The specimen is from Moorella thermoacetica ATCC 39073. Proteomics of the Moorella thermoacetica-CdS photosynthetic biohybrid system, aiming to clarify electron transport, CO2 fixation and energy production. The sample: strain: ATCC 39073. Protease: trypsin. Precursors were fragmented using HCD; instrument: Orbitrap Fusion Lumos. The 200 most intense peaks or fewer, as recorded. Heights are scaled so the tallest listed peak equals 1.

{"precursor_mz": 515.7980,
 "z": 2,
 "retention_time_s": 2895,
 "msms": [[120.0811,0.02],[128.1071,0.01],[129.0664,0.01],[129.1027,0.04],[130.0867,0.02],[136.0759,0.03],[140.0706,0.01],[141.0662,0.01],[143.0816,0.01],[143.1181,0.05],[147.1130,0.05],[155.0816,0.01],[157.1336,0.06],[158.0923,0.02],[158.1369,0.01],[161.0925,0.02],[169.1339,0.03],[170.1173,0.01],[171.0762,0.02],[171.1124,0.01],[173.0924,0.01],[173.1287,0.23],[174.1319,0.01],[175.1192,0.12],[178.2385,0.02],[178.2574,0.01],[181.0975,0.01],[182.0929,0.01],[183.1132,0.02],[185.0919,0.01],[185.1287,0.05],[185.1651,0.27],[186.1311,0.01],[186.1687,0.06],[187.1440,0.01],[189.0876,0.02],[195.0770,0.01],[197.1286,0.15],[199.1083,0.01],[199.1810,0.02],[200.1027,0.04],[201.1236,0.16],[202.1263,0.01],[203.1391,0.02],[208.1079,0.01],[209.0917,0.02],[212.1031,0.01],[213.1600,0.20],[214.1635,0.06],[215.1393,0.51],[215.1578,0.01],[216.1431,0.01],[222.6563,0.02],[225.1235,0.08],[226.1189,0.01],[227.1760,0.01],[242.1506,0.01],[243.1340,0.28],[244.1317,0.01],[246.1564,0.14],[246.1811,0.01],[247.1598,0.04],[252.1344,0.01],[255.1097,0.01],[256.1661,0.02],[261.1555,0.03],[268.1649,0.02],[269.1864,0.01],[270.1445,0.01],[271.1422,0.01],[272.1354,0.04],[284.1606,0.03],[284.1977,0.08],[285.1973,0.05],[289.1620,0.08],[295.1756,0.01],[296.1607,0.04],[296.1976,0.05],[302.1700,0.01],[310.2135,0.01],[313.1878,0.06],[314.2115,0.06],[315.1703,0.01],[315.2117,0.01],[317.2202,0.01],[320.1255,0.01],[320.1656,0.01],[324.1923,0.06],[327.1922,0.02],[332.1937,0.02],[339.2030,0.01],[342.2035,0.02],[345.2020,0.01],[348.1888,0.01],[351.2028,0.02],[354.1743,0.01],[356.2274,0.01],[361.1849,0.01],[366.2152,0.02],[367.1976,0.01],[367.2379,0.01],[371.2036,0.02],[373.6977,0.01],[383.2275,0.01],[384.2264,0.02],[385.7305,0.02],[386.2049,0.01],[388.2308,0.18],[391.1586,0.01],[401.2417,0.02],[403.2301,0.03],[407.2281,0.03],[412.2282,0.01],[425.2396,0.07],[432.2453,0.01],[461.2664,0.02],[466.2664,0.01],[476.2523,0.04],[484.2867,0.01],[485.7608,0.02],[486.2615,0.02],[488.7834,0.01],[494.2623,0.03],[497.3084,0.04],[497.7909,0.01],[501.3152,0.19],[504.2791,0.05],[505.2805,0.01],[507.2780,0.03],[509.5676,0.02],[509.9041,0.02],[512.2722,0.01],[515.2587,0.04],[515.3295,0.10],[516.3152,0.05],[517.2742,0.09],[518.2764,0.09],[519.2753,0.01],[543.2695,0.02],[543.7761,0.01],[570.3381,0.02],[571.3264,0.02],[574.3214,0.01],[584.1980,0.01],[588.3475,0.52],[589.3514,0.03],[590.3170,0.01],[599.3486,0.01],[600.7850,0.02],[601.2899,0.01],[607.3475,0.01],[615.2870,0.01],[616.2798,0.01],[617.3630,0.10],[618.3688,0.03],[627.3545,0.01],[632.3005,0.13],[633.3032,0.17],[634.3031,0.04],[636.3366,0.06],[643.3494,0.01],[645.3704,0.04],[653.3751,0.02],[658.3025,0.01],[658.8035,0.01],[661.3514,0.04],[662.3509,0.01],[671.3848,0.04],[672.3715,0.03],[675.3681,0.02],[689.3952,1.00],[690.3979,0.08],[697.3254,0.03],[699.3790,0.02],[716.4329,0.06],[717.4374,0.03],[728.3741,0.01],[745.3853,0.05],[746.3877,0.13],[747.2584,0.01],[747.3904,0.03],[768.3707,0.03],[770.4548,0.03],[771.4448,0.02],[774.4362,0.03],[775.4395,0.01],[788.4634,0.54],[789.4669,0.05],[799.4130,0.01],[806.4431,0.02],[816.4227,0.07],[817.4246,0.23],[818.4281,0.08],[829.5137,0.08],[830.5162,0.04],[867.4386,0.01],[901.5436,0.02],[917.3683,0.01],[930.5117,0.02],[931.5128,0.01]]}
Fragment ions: 689.3952 = y6, 788.4634 = y7, 588.3475 = y5, 215.1393 = a2, 243.1340 = b2, 185.1651 = internal LV-CO, 213.1600 = internal LV, 501.3152 = y4, 388.2308 = y3, 175.1192 = y1, 225.1235 = b2-H2O, 289.1620 = y2, 690.3979 = y6 isotope, 425.2396 = b4-H2O, 324.1923 = b3-H2O, 186.1687 = internal LV-CO isotope, 214.1635 = internal LV isotope, 314.2115 = a3, 789.4669 = y7 isotope, 272.1354 = y2-NH3, 671.3848 = y6-H2O, 589.3514 = y5 isotope, 770.4548 = y7-H2O, 284.1606 = internal TSL-H2O, 672.3715 = y6-NH3, 371.2036 = y3-NH3, 570.3381 = y5-H2O, 342.2035 = b3, 171.0762 = internal TS-H2O, 385.7305 = y7-H2O++, 158.0923 = y1-NH3, 189.0876 = internal TS, 571.3264 = y5-NH3, 401.2417 = internal LVTS, 161.0925 = internal TS-CO, 901.5436 = y8, 216.1431 = a2 isotope, 345.2020 = y6++, 302.1700 = internal TSL, 484.2867 = y4-NH3, 512.2722 = b5-H2O, 315.2117 = a3 isotope
Possible peptides:
1. ELVTSLVNR, 99%
Modified residues: none | Molecular formula: C44H79N13O15 | Calculated mass: 1029.5819 Da | Mass error: -0.4 ppm | Explained intensity: 50% | Cleavages seen: 8 of 8 | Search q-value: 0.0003 | Neutral mass: 1029.581 Da | Residues whose order the peaks leave open: none
Probably mixed in: SILVLTAANK/2 at m/z 515.32, with 147.1130 = y1, 201.1236 = b2, 261.1555 = y2, 332.1937 = y3, 403.2301 = y4, 504.2791 = y5, 617.3630 = y6, 716.4329 = y7, 829.5137 = y8